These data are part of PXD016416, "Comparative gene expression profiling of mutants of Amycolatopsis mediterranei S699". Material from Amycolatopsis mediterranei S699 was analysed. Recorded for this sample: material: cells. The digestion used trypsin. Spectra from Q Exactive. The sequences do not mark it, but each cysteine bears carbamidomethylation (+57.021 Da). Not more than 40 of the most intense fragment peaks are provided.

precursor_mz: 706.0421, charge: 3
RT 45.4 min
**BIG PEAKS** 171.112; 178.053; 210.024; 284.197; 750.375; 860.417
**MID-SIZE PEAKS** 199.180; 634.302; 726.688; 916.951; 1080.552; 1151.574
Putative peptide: AVLLGYPNHAAYVIADETAK
Confidence: 90%
Next best: -
Modified residues: none
Explained intensity: 57%
Backbone bonds with an ion: 6 of 19
Taxon: Amycolatopsis mediterranei
Explained peaks: b2 171.112, b3 284.197, y14++ 750.375, y16++ 860.417, y17++ 916.951, y6 634.302, y10 1080.552